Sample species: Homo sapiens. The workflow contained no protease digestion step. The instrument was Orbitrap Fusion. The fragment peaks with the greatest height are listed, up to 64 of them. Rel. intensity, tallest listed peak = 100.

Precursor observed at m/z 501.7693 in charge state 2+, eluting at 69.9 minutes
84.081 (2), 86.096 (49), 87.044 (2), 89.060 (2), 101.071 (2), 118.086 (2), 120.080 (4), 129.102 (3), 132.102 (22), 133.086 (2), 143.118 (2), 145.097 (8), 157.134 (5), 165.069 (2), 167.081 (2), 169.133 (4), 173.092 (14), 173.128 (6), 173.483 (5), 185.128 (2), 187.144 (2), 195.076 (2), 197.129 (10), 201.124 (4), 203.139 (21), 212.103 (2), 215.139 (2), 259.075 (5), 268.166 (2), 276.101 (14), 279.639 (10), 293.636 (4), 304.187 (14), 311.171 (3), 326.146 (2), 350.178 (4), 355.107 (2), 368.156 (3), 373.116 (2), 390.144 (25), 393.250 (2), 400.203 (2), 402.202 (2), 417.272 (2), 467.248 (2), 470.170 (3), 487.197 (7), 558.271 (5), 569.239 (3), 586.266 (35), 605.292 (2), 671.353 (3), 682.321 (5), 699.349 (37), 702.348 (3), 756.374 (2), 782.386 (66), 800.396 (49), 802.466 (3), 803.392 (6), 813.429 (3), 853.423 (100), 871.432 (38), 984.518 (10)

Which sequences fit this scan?
M(+15.99)QNPVITAI - almost certain

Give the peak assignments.
86.096 -> immonium L/I, 101.071 -> immonium Q, 132.102 -> y1, 145.097 -> TA-CO internal, 169.133 -> PV-CO internal, 173.092 -> TA internal, 185.128 -> y2-H2O, 187.144 -> IT-CO internal, 197.129 -> PV internal, 203.139 -> y2, 212.103 -> b2-CH4SO, 215.139 -> IT internal, 259.075 -> b2-NH3, 276.101 -> b2, 304.187 -> y3, 311.171 -> NPV internal, 326.146 -> b3-CH4SO, 373.116 -> b3-NH3, 390.144 -> b3, 417.272 -> y4, 470.170 -> b4-NH3, 487.197 -> b4, 558.271 -> a5, 569.239 -> b5-NH3, 586.266 -> b5, 671.353 -> a6, 682.321 -> b6-NH3, 699.349 -> b6, 782.386 -> b7-H2O, 800.396 -> b7, 853.423 -> b8-H2O, 871.432 -> b8

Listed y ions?
y1, y2, y3 and y4.

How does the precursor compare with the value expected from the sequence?
The theoretical value, m/z 501.7681, yields a relative error of +2.5 ppm.

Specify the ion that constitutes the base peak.
m/z 853.423 represents b8-H2O, namely the first 8 residues (MQNPVITA), charge 1+ after loss of water.

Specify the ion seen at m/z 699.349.
At m/z 699.349: b6, corresponding to the first 6 residues (MQNPVI), charge 1+.